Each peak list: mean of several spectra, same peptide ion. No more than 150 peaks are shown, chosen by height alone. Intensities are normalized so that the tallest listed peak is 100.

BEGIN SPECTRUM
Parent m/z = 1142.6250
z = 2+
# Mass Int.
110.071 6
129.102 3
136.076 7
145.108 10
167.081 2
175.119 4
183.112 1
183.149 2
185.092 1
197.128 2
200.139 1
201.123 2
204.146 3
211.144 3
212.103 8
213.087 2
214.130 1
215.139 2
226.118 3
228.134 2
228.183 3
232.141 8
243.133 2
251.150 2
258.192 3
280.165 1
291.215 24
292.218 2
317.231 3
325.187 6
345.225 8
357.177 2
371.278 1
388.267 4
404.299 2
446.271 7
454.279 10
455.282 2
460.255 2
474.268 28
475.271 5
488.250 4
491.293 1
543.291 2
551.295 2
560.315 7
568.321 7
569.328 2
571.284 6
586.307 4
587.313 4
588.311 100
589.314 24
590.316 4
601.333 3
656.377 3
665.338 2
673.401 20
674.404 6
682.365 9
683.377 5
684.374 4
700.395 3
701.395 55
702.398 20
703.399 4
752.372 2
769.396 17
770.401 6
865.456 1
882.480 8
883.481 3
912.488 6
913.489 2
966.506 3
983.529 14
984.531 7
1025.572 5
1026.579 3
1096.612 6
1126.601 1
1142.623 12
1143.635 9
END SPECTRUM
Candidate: [iTRAQ4plex]-SLENLPNLYITLSNNYK[iTRAQ4plex]
Certainty: 99%
Modifications: an iTRAQ 4-plex tag on the N-terminus and an iTRAQ 4-plex tag on K17; Theoretical neutral mass: 2283.2354 Da; Share of listed intensity explained: 89%; Order not shown by the fragments: P6-N7
Peak labels: 136.076 = immonium Y, 145.108 = intact tag, 183.112 = internal-LS-H2O, 183.149 = internal-LP-CO, 197.128 = internal-IT-H2O, 200.139 = internal-NL-CO, 201.123 = internal-LS, 204.146 = a1, 211.144 = internal-LP, 212.103 = internal-PN, 215.139 = internal-IT, 228.134 = internal-NL, 232.141 = b1, 243.133 = internal-LE, 291.215 = y1, 292.218 = y1 isotope, 317.231 = a2, 325.187 = internal-NLP, 345.225 = b2, 357.177 = internal-LEN, 446.271 = a3, 454.279 = y2, 455.282 = y2 isotope, 474.268 = b3, 475.271 = b3 isotope, 488.250 = internal-PNLY, 491.293 = internal-LYIT, 551.295 = y3-NH3, 560.315 = a4, 568.321 = y3, 569.328 = y3 isotope, 571.284 = b4-NH3, 588.311 = b4, 589.314 = b4 isotope, 590.316 = b4 2nd isotope, 601.333 = internal-PNLYI, 665.338 = y4-NH3, 673.401 = a5, 674.404 = a5 isotope, 682.365 = y4, 683.377 = y4 isotope, 684.374 = y4 2nd isotope, 701.395 = b5, 702.398 = b5 isotope, 703.399 = b5 2nd isotope, 752.372 = y5-NH3, 769.396 = y5, 770.401 = y5 isotope, 865.456 = y6-NH3, 882.480 = y6, 883.481 = y6 isotope, 912.488 = b7, 913.489 = b7 isotope, 966.506 = y7-NH3, 983.529 = y7, 984.531 = y7 isotope, 1025.572 = b8, 1026.579 = b8 isotope, 1096.612 = y8, 1142.623 = precursor^2+

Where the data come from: Species of origin: Plasmodium falciparum. Frag. method: HCD.